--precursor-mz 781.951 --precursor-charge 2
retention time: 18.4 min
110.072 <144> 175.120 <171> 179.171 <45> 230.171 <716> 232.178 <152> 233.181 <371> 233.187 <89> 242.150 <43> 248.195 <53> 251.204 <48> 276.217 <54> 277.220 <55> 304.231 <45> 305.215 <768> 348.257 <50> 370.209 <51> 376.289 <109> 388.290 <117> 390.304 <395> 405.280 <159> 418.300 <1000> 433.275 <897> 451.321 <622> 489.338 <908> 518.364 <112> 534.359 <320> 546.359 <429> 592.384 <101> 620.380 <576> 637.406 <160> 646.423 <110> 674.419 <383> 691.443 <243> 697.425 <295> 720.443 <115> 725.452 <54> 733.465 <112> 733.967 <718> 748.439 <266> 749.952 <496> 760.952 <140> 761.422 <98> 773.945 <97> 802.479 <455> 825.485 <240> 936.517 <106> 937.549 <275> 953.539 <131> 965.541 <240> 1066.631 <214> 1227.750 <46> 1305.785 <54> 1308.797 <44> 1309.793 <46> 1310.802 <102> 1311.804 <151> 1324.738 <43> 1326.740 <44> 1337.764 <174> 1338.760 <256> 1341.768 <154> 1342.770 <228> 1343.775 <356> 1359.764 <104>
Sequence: [TMTpro]-QIQQYM[Oxidation]K[TMTpro]
ID confidence: high
Alternatives: nothing close
Modifications: a TMTpro tag on the N-terminus, oxidation on M6 and a TMTpro tag on K7; Formula: C57[13C]14H117N13[15N]4O19S; Protein match: Heat shock 70 kDa protein 4 (Hspa4, Q61316); Organism: Mus musculus; Residues whose order the peaks leave open: none
Assignments: 433.275 -> b1, 305.215 -> cleaved tag, 451.321 -> y1, 749.952 -> precursor-CH4SO(2+), 802.479 -> b4, 546.359 -> b2, 674.419 -> b3, 534.359 -> y2-CH4SO, 697.425 -> y3-CH4SO, 937.549 -> a5, 965.541 -> b5, 825.485 -> y4-CH4SO, 1066.631 -> y6-CH4SO, 405.280 -> a1, 953.539 -> y5-CH4SO, 518.364 -> a2, 646.423 -> a3, 761.422 -> y3, 370.209 -> internal-IQQ

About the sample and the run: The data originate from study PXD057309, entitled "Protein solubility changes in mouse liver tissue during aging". This one is from Mus musculus. Experimental condition: run type: fraction series; material: liver; fraction: 48. Protein cleavage by trypsin. Mass spectrometer Orbitrap Exploris 480, fragmentation HCD.